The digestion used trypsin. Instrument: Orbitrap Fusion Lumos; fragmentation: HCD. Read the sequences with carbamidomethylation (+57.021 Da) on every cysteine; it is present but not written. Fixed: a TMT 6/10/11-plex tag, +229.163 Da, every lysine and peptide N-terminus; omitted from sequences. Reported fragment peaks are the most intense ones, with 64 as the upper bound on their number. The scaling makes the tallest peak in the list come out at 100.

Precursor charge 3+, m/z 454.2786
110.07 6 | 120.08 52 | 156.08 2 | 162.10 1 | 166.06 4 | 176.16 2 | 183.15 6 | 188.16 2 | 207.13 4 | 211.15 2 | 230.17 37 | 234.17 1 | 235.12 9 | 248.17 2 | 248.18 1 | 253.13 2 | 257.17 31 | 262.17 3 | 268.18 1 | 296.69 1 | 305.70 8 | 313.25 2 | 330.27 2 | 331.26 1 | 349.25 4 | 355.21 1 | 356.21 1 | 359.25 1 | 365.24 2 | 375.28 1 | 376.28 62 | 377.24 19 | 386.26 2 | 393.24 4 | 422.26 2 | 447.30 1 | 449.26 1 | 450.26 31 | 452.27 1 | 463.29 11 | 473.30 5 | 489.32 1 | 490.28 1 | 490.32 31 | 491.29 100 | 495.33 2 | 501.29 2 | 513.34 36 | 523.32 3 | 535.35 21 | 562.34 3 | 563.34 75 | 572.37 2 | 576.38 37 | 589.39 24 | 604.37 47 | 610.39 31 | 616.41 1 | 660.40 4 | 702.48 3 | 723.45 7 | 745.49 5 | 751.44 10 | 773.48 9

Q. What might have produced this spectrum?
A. FNLFPHK
Assignment confidence: 99%
Other possibilities: none close

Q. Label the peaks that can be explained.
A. 491.29 = b2, 376.28 = y1, 120.08 = imm F, 604.37 = b3, 230.17 = tag ion, 576.38 = a3, 513.34 = y2, 257.17 = y2(2+), 610.39 = y3, 377.24 = b1, 463.29 = a2, 751.44 = b4, 235.12 = int. PH, 305.70 = y3(2+), 723.45 = a4, 110.07 = imm H, 349.25 = a1, 207.13 = int. PH-CO, 495.33 = y2-H2O, 359.25 = y1-NH3

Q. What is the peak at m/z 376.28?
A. The signal at m/z 376.28 is annotated y1: the last residue (K), charge 1+.

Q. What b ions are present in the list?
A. b1, b2, b3 and b4.

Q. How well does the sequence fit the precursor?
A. A theoretical m/z of 454.2762 puts the error at +5.2 ppm.

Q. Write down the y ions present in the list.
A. y1, y2 and y3.